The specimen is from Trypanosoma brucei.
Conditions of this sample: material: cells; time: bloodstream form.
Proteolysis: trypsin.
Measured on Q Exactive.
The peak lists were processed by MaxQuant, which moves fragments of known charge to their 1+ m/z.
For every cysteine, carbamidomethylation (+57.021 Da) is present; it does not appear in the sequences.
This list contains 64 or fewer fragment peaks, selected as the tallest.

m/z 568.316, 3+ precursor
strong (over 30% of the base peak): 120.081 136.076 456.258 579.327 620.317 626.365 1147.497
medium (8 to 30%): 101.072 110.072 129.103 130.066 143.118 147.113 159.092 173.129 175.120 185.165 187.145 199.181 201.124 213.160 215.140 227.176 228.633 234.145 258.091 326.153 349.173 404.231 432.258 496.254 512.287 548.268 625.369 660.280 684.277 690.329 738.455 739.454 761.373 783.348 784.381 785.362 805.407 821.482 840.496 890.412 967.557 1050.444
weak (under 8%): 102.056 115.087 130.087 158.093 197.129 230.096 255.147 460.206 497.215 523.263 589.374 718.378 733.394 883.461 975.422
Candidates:
#1 IVESFSSLTIGIPSPR (probable, 90%)
Mods: none
Elemental formula: C77H127N19O24
Monoisotopic mass: 1701.9301 Da
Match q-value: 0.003
Taxon: Trypanosoma brucei
Order taken from the database: I1-V2, E3-L8, G11-I12, P13-P15
Assigned peaks: {"175.120": "y1+", "456.258": "y4+", "228.633": "y4++", "626.365": "y6+", "739.454": "y7+", "840.496": "y8+", "213.160": "b2+", "158.093": "y1-NH3+", "255.147": "y2-NH3+", "185.165": "a2+", "102.056": "E immonium", "120.081": "F immonium"}